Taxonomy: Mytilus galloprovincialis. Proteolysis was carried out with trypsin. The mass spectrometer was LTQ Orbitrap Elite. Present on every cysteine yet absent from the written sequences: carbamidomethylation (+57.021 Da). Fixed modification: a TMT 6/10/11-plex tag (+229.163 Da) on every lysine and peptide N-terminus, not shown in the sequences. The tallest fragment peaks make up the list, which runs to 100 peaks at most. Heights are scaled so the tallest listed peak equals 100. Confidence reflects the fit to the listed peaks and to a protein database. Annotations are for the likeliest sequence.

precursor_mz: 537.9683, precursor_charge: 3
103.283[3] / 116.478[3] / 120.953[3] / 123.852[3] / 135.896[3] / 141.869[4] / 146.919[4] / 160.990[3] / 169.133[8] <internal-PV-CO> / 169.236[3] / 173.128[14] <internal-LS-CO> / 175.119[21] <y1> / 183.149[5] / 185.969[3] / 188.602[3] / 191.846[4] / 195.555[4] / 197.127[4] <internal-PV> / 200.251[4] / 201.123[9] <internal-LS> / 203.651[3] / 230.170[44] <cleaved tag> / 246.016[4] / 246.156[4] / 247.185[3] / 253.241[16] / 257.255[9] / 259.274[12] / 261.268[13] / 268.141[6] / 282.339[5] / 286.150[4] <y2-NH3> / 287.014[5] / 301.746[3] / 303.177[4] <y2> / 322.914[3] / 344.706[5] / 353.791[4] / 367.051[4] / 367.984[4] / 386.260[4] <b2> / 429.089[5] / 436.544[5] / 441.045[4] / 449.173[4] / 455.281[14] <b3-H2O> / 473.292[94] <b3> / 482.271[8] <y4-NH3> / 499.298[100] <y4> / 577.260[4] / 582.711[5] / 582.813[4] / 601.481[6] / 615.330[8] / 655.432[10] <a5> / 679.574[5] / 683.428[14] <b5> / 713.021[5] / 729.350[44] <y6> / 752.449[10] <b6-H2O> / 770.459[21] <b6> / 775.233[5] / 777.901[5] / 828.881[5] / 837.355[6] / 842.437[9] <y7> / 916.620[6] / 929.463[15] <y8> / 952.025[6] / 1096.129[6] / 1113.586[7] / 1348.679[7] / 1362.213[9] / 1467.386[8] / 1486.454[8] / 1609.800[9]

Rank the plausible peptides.
VGSPLSIDDPVQR [almost certain, 99%]

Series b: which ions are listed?
b2, b3, b5 and b6.

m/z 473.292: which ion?
Ion: b3. m/z: 473.292. Corresponds to the first 3 residues (VGS), charge 1+.

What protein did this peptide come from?
Mitochondria-eating protein (MGAL_10B062351, A0A8B6E895), residues 303 to 315.

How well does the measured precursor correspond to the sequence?
Error 0.0 ppm vs. calculated m/z 537.9683.